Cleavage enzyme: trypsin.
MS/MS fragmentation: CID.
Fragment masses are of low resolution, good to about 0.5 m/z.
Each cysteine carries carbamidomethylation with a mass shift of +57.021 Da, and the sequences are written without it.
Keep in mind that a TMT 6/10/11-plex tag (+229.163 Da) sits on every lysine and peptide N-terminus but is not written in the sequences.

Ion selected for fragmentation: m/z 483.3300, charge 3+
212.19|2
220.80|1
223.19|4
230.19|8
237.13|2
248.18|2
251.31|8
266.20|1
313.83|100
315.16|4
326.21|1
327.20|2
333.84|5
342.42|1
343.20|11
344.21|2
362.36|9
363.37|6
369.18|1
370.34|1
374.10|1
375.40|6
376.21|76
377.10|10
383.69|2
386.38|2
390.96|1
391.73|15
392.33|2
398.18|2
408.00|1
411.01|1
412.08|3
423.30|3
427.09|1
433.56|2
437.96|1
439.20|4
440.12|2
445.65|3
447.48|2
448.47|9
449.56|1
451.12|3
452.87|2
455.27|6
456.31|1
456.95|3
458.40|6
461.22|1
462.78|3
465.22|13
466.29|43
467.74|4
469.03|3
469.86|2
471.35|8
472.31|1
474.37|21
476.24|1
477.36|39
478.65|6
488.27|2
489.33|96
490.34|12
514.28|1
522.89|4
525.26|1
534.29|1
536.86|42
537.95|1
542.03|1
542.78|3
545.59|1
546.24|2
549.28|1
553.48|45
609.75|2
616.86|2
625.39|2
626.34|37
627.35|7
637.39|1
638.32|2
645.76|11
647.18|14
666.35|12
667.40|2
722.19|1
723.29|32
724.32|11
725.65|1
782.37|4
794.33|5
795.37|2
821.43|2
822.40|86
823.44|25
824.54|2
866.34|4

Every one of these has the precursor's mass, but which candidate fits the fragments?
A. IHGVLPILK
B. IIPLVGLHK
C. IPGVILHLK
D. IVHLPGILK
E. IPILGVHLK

The peptide is IPILGVHLK (E).

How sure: 0.99
Peak labels: 313.83: y3(2+), 315.16: a1, 343.20: b1, 362.36: b5(2+), 376.21: y1, 377.10: y1 iso1, 391.73: y5(2+), 448.47: y6(2+), 477.36: precursor-H2O(3+), 489.33: y2, 490.34: y2 iso1, 536.86: b8(2+), 553.48: y8(2+), 626.34: y3, 627.35: y3 iso1, 666.35: b4, 667.40: b4 iso1, 723.29: b5, 724.32: b5 iso1, 782.37: y5, 822.40: b6, 823.44: b6 iso1